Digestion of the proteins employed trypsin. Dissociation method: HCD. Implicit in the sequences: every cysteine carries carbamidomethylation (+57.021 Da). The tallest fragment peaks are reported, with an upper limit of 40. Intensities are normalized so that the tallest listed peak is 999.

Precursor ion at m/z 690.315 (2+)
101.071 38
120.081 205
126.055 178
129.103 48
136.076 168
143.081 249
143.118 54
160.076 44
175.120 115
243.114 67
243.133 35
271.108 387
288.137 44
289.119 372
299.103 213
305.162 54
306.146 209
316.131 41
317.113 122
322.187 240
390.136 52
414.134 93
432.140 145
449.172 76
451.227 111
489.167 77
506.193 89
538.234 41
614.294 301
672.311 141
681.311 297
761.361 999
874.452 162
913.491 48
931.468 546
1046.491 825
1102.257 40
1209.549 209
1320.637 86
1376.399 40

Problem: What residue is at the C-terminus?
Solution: R (arginine).

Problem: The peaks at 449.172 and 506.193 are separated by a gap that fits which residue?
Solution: Peak-to-peak difference 57.021; matches glycine (G), residue mass 57.021.

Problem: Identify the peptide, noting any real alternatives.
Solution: (+42.01)-QYDGIFYEFR
Estimated confidence: confident, 99%

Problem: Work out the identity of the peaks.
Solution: y5 at 761.361 | y8 at 1046.491 | y7 at 931.468 | y4 at 614.294 | prec-H2O++ at 681.311 | a1 at 143.081 | y2 at 322.187 | y9 at 1209.549 | a2 at 306.146 | imm. F at 120.081 | imm. Y at 136.076 | y6 at 874.452 | b3-NH3 at 432.140 | b2-NH3 at 317.113 | y1 at 175.120 | y3 at 451.227 | b4 at 506.193 | b4-NH3 at 489.167 | b3 at 449.172 | y2-NH3 at 305.162 | b2-H2O at 316.131 | imm. Q at 101.071

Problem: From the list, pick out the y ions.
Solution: y1, y2, y3, y4, y5, y6, y7, y8 and y9.

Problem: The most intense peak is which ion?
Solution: The m/z 761.361 peak is y5, meaning the last 5 residues (FYEFR), charge 1+.